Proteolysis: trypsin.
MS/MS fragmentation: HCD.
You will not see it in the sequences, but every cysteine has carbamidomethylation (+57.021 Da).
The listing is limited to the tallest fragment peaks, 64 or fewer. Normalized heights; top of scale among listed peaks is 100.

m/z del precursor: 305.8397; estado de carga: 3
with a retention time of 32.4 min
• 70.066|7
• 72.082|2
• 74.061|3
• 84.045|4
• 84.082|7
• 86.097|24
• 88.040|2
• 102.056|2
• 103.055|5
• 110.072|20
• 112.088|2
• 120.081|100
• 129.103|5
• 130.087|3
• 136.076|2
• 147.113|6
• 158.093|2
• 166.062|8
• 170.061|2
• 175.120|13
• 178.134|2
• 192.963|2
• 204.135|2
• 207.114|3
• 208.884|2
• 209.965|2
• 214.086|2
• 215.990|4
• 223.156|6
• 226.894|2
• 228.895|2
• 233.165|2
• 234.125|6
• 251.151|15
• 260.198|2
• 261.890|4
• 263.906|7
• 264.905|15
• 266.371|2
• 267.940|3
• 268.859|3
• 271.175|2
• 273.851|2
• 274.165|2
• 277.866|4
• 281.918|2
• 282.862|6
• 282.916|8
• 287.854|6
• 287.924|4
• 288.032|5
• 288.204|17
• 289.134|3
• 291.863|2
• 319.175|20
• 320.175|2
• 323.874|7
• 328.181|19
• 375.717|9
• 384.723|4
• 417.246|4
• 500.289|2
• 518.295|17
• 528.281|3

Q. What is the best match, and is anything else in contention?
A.
1) FLHTEIR [very strong, 99%]

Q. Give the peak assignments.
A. 74.061 = T immonium; 84.045 = E-H2O immonium; 86.097 = L/I immonium; 102.056 = E immonium; 110.072 = H immonium; 112.088 = R-NH3 immonium; 120.081 = F immonium; 158.093 = y1-NH3; 175.120 = y1; 223.156 = LH-CO internal; 233.165 = a2; 251.151 = LH internal; 271.175 = y2-NH3; 288.204 = y2; 319.175 = y5-H2O 2+; 328.181 = y5 2+; 375.717 = y6-H2O 2+; 384.723 = y6 2+; 417.246 = y3; 500.289 = y4-H2O; 518.295 = y4